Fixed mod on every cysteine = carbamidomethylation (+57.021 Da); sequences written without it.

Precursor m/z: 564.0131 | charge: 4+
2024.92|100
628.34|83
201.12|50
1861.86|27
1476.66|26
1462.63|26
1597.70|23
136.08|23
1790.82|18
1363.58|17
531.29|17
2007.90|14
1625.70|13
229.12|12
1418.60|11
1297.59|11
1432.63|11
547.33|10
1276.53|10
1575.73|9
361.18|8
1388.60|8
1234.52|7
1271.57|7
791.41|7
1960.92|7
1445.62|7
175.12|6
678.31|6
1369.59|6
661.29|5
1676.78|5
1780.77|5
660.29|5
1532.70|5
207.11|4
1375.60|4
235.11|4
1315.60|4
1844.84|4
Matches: unassigned

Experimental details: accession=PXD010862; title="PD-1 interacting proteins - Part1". Derived from Mus musculus. Recorded for this sample: material: CD4+ effector T cells; extract: Strep-Tactin affinity purification of PD-1 complexes. Proteins were subjected to digestion with trypsin. The experiment used Orbitrap Fusion Lumos as its mass spectrometer. Processing: isotope clusters collapsed and converted to charge 1; other peaks left as measured.